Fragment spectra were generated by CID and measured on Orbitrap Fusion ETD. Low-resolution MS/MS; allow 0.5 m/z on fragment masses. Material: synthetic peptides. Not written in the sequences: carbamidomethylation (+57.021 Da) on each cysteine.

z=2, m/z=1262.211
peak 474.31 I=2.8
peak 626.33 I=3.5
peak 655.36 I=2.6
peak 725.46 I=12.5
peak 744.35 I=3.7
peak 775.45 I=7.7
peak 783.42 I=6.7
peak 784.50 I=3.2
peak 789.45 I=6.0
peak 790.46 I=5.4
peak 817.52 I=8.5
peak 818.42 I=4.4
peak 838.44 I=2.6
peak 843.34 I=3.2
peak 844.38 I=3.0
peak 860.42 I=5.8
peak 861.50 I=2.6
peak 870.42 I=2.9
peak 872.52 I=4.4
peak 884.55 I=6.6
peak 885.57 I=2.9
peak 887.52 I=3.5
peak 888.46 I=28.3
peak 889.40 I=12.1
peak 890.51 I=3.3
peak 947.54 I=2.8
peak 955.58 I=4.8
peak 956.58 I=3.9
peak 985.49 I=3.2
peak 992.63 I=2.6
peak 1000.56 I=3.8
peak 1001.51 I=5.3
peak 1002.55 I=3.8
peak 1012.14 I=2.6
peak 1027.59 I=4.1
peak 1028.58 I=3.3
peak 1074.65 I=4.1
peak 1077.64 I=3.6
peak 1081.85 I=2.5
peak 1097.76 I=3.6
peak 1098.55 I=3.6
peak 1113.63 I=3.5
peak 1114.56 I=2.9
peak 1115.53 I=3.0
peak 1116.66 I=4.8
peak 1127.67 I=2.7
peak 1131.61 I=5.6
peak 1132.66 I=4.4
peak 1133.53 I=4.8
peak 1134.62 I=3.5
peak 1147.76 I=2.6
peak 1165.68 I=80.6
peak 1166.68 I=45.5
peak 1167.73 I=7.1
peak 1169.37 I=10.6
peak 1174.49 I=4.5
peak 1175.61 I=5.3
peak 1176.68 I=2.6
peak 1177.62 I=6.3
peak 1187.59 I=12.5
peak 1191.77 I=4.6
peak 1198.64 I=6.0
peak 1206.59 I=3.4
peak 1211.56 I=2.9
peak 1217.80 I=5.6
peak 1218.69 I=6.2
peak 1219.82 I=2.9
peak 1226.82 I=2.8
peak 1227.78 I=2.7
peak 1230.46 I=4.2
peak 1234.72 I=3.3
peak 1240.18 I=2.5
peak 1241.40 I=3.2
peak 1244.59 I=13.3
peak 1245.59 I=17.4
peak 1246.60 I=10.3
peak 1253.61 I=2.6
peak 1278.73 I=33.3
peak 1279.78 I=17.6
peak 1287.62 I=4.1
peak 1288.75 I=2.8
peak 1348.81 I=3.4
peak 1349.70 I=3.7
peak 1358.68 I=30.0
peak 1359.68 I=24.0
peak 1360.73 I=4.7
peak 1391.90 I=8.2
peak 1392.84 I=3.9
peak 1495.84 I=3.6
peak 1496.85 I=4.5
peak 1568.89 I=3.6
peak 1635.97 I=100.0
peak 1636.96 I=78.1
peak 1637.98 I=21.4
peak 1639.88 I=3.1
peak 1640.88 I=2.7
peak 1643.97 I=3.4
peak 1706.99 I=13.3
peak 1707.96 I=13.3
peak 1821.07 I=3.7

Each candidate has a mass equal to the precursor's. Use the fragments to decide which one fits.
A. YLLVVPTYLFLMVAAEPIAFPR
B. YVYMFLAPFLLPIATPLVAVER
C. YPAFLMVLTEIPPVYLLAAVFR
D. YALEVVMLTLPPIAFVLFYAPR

B, sequence YVYMFLAPFLLPIATPLVAVER. Matching the b and y ions to the spectrum gives 0 for A, 18 for B, 6 for C and 3 for D.

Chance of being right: 0.99
Peak assignments:
- y4, 474.31
- y7, 783.42
- y8, 884.55
- y9, 955.58
- y11, 1165.68
- y12, 1278.73
- y13, 1391.90
- y15, 1635.97
- y16, 1706.99
- b6, 817.52
- b7, 888.46
- b8, 985.49
- b10, 1245.59
- b11, 1358.68
- b13, 1568.89
- b14, 1639.88
- y11-H2O, 1147.76
- b7-H2O, 870.42
- a6, 789.45
- a7, 860.42
- y7 isotope, 784.50
- b6 isotope, 818.42
- y8 isotope, 885.57
- b7 isotope, 889.40
- y11 isotope, 1166.68
- b10 isotope, 1246.60
- y12 isotope, 1279.78
- b11 isotope, 1359.68
- y13 isotope, 1392.84
- y15 isotope, 1636.96
- b14 isotope, 1640.88
- y16 isotope, 1707.96